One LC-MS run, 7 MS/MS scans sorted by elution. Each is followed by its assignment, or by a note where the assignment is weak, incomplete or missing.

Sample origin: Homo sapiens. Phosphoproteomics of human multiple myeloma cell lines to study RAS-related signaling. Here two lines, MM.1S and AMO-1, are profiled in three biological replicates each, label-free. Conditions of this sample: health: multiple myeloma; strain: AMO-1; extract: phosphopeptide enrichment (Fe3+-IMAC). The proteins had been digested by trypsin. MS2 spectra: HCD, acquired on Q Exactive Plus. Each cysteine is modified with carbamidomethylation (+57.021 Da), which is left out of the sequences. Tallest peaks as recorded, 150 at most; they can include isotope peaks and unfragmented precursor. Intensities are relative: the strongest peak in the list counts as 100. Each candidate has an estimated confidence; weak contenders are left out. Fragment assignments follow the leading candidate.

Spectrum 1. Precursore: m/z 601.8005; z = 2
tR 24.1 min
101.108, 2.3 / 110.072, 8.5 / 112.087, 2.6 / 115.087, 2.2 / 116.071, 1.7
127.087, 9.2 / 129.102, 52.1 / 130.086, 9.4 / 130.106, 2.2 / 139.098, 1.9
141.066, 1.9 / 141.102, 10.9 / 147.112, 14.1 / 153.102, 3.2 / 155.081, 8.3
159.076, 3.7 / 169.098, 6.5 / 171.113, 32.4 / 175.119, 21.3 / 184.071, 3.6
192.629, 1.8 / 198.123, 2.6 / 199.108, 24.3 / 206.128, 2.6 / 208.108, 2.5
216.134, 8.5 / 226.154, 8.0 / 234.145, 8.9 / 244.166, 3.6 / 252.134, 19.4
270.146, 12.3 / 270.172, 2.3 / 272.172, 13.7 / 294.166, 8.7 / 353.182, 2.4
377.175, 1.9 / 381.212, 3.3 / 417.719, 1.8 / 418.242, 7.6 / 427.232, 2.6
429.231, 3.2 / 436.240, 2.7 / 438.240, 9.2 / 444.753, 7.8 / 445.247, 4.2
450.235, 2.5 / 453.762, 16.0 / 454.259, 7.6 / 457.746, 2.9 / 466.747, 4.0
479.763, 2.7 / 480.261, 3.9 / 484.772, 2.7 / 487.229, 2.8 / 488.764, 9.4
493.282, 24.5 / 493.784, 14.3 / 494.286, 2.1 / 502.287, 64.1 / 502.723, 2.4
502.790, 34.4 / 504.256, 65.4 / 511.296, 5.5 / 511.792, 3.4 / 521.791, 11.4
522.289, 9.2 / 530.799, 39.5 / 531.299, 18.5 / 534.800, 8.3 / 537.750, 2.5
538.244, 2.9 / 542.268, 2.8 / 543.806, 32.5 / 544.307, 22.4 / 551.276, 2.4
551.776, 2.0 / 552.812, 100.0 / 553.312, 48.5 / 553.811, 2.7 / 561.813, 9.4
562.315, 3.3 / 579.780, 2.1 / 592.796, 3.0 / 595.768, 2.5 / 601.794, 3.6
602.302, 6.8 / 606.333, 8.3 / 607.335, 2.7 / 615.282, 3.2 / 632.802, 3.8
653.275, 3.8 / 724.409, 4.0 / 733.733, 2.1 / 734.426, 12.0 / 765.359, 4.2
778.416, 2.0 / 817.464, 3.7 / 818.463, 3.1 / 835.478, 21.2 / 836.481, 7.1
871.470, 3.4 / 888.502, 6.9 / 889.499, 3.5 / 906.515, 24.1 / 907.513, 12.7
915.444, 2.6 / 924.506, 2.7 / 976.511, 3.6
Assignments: parent-H3PO4++ = 552.812; y9-H3PO4++ = 502.287; y1-H2O = 129.102; parent-H3PO4++ isotope = 553.312; y9-H3PO4++ isotope = 502.790; a2 = 171.113; b2 = 199.108; y8-H3PO4 = 906.515; y7-H3PO4 = 835.478; b3-H2O = 252.134; y8-H3PO4++ = 453.762; y1 = 147.112; y8-H3PO4 isotope = 907.513; b3 = 270.146; y6-H3PO4 = 734.426; int PA-CO = 141.102; y1-NH3 = 130.086; y2 = 234.145; y2-H2O = 216.134; y5-H3PO4 = 606.333; y7-H3PO4++ = 418.242; y7-H3PO4 isotope = 836.481; int PA = 169.098; b7-H3PO4 = 724.409; b8-H3PO4 = 871.470; y3 = 381.212; parent-H2O++ = 592.796; y9-H2O++ = 542.268; y5-H3PO4 isotope = 607.335; parent-H3PO4++ 2nd isotope = 553.811; b9-H3PO4++ = 479.763; b8-H3PO4++ = 436.240; y7-H2O = 915.444; R-NH3 immonium = 112.087; y4-H3PO4 = 450.235; y9++ = 551.276; b4-H2O = 353.182; K immonium = 101.108; y1-H2O isotope = 130.106; y9++ isotope = 551.776
Proposed peptide: TPATKRS[+79.9663]FSK (high)
Modified residues: phosphorylation on S7
Formula: C49H84N15O18P
Share of listed intensity explained: 54%

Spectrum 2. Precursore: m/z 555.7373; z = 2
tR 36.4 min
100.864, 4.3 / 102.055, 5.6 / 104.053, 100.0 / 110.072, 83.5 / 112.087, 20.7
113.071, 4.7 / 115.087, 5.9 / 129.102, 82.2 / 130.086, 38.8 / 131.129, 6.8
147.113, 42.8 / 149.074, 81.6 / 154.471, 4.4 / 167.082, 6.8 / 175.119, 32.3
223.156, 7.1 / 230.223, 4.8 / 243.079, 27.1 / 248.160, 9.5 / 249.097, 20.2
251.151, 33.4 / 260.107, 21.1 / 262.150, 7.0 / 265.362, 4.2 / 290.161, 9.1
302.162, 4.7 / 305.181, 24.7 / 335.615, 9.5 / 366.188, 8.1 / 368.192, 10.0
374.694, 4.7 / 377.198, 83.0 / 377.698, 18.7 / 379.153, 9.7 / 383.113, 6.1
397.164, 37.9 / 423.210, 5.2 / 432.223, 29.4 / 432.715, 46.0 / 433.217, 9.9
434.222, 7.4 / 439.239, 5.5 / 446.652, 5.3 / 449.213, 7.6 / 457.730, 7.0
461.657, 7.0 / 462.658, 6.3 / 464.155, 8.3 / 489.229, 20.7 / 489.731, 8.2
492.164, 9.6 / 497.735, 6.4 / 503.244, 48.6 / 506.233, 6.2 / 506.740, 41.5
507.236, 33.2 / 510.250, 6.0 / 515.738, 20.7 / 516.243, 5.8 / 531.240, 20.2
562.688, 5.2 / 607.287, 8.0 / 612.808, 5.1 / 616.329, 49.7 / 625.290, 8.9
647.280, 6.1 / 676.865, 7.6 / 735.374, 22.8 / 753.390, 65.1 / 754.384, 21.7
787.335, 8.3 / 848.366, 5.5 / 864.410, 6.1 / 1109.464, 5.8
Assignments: M immonium = 104.053; H immonium = 110.072; y7-H3PO4++ = 377.198; y1-H2O = 129.102; y7-H3PO4 = 753.390; y6-H3PO4 = 616.329; y5-H3PO4 = 503.244; y1 = 147.113; parent-H3PO4++ = 506.740; y1-NH3 = 130.086; b3 = 397.164; int HL = 251.151; b2-NH3 = 243.079; y3 = 305.181; b2 = 260.107; y7-H3PO4++ isotope = 377.698; b3-H2O = 379.153; y2 = 248.160; int HL-CO = 223.156; b4 = 510.250; E immonium = 102.055
Proposed peptide: MQHLS[+79.9663]EGTK (high)
Modified residues: phosphorylation on S5
Formula: C42H72N13O18PS
Share of listed intensity explained: 57%

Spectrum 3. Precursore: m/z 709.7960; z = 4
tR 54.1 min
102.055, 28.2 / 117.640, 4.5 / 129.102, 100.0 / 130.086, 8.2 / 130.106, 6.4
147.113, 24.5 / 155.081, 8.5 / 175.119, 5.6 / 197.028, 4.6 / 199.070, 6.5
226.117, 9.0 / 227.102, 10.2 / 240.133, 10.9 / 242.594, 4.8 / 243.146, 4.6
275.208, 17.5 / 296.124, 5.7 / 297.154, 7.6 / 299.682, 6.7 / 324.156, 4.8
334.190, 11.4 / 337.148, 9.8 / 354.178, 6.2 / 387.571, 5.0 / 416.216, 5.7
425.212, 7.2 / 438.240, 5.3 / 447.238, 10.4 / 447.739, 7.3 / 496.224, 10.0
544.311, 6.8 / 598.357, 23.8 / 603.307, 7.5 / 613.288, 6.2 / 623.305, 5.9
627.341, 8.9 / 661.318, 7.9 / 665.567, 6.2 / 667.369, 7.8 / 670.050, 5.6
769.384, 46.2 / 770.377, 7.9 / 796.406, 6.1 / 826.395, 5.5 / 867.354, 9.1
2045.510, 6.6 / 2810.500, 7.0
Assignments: none made
Proposed peptide: none found

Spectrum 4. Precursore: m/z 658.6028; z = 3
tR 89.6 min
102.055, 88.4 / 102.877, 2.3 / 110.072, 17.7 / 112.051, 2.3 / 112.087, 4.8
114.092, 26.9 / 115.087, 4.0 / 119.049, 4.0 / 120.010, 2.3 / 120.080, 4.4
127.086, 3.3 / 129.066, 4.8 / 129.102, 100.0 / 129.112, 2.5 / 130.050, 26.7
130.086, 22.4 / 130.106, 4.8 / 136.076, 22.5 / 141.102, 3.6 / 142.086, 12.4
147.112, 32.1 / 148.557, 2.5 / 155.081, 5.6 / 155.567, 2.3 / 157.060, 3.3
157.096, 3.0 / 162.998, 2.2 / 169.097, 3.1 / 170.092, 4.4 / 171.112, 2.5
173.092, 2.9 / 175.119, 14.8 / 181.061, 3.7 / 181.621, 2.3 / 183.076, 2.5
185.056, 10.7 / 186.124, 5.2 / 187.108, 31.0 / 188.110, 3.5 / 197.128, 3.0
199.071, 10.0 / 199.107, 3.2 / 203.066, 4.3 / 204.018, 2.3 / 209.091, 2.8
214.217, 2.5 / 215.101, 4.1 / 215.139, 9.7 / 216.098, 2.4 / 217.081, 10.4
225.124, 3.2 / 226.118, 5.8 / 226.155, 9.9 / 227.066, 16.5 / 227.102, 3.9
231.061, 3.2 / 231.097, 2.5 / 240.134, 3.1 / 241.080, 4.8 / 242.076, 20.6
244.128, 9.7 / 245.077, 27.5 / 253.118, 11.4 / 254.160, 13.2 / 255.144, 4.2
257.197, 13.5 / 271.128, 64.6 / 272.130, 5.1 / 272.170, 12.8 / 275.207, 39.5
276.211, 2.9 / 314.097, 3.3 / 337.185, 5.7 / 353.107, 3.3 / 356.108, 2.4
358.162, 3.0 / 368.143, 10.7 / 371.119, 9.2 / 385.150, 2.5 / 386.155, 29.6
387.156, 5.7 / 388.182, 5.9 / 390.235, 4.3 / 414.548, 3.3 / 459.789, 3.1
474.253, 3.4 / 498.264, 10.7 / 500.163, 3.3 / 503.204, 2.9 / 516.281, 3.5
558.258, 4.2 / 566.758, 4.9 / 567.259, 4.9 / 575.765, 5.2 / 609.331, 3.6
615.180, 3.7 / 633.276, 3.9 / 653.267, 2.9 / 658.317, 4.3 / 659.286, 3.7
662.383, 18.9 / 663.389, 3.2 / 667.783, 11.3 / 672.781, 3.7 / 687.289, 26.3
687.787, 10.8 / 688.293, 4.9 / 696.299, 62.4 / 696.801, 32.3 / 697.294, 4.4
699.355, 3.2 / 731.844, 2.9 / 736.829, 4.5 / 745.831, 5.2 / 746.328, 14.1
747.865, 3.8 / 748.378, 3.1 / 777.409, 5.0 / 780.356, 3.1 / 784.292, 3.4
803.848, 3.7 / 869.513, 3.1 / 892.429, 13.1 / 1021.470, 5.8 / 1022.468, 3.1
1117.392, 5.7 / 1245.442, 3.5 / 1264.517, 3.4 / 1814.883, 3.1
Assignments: none made
Proposed peptide: no confident match

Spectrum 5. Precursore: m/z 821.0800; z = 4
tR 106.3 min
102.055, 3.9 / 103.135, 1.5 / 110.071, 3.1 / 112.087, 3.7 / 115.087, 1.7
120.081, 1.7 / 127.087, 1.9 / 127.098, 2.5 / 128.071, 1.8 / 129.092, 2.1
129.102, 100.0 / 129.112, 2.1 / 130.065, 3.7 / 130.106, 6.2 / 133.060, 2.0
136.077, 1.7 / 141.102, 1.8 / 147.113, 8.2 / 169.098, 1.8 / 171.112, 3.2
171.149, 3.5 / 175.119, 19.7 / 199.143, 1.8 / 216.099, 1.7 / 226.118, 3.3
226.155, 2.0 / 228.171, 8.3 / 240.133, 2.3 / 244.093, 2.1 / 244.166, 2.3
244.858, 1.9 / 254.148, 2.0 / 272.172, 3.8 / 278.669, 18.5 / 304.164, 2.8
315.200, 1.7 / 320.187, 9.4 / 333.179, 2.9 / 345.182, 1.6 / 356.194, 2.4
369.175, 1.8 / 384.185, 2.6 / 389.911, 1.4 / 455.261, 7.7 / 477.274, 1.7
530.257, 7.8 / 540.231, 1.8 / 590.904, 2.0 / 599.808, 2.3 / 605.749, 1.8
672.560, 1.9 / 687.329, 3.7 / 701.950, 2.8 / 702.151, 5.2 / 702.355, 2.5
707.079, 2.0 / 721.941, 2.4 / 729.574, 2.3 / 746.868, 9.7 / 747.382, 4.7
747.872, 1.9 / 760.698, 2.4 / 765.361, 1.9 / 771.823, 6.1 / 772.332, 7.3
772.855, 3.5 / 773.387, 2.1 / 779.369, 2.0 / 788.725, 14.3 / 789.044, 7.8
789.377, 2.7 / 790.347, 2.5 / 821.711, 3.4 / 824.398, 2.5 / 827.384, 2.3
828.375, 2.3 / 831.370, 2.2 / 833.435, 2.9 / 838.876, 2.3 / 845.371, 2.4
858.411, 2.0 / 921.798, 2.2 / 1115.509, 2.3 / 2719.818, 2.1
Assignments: none made
Proposed peptide: no reliable match

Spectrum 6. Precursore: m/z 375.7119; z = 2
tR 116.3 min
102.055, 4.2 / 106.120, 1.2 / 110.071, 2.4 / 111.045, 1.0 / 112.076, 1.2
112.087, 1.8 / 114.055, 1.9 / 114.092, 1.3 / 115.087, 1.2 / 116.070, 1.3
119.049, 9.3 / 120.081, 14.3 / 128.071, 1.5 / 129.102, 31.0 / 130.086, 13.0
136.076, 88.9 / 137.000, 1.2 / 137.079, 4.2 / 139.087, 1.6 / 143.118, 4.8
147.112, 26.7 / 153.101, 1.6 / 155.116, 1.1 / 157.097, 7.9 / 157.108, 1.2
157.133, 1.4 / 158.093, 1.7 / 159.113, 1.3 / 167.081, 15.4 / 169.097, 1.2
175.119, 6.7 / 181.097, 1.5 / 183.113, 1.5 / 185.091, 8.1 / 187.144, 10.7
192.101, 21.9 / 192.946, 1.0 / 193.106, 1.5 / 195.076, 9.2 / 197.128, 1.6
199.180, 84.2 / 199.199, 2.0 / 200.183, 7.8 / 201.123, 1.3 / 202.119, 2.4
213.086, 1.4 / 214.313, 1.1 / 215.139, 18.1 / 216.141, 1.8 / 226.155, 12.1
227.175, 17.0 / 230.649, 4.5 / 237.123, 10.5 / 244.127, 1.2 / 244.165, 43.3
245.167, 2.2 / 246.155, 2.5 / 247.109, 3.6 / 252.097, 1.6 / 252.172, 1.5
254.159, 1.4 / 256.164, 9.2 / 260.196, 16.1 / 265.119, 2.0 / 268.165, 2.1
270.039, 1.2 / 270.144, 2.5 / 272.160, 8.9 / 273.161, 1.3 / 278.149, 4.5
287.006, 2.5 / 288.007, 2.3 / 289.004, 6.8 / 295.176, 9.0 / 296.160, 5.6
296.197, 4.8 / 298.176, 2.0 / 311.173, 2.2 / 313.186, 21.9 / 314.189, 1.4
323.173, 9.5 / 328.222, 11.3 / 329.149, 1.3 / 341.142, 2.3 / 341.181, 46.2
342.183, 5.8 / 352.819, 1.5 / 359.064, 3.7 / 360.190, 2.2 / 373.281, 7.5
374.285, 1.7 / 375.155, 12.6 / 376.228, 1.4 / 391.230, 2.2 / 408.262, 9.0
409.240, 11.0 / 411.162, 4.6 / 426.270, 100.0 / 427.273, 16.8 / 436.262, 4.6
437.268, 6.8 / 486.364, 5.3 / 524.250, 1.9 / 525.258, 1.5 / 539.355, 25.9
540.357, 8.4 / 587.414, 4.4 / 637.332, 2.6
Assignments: none made
Proposed peptide: none found

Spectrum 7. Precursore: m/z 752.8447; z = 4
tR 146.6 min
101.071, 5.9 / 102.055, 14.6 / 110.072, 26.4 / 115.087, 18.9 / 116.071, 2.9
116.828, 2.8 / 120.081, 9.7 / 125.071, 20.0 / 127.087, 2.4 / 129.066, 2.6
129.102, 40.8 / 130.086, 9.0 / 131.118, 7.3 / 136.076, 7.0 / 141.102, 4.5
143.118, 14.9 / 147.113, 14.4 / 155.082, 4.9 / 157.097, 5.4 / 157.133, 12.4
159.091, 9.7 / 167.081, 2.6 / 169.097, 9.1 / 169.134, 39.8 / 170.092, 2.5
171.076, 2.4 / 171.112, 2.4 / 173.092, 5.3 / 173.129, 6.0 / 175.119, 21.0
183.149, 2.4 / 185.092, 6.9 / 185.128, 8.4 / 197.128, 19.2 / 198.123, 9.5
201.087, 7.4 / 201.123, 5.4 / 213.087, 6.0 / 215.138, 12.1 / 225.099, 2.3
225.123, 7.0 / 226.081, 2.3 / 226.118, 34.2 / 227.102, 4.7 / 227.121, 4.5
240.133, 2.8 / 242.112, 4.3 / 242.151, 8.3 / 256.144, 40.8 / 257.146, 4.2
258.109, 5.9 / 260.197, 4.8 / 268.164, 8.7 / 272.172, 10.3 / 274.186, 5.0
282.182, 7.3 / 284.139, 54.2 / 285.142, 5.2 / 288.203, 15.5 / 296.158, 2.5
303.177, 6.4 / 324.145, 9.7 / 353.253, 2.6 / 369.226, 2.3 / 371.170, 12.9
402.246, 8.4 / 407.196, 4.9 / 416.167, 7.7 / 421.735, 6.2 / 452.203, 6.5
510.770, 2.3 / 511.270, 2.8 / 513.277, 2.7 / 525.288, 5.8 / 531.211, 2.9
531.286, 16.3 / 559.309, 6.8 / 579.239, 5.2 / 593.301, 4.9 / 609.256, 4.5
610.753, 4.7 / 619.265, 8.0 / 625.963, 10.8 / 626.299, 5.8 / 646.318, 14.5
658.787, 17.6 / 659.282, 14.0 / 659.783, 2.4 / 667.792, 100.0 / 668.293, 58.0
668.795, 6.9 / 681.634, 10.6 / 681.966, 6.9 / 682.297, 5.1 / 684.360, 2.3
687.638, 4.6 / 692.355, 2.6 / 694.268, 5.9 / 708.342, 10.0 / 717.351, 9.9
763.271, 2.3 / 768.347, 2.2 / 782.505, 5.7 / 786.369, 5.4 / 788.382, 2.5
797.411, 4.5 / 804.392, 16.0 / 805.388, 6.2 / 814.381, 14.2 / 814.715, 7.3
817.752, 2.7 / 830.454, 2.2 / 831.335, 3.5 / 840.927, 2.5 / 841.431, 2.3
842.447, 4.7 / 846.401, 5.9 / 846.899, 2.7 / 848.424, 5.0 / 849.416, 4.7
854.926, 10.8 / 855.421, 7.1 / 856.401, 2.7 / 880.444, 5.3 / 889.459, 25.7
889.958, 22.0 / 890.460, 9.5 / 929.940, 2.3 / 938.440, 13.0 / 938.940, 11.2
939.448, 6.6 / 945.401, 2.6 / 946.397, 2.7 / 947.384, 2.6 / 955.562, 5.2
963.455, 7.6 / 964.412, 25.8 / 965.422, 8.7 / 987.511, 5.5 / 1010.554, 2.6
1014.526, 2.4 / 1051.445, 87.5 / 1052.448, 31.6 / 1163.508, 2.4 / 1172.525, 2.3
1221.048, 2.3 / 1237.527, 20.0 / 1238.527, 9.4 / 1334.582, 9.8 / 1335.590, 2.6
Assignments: none made
Proposed peptide: none found